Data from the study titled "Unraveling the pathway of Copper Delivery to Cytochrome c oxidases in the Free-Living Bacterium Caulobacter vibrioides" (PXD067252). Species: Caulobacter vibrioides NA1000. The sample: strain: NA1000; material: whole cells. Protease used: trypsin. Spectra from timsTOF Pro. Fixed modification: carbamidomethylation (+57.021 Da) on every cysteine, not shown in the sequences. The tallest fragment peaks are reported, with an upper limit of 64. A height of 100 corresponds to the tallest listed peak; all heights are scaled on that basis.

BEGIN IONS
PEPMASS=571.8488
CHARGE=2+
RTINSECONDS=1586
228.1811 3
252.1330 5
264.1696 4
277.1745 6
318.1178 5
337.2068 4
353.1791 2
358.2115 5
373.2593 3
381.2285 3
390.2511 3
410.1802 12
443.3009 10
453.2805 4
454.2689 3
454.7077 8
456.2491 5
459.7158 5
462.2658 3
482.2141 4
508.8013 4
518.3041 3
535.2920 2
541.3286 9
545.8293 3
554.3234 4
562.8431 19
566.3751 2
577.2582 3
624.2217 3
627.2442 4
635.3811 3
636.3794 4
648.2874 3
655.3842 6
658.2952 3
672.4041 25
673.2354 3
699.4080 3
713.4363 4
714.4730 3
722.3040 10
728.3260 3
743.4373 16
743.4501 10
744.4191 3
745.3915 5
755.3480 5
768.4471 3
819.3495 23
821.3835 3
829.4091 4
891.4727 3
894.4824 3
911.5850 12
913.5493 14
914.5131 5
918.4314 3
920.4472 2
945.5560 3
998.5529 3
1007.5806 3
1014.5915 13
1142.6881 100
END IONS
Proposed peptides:
#1 KTGLAPLSVTR, firm
Modifications: none; Chemical formula: C50H91N15O15; Theoretical neutral mass: 1141.6819 Da; Precursor error: +1.0 ppm; Explained intensity: 46%; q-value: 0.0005; Source protein: NagC-family transcriptional regulator (CCNA_01870, A0A0H3C8D7); Position in protein: 47-57; Observed mass: 1141.683 Da; Residues whose order the peaks leave open: G3-L4, P6-L7, V9-R11
Labelled peaks: y3-17 358.2115; b5-18 453.2805; b5-17 454.2689; y4 462.2658; prec-18^2 562.8431; y6-17 655.3842; y6 672.4041; y7 743.4373; b8 768.4471; y9 913.5493; y10 1014.5915; prec 1142.6881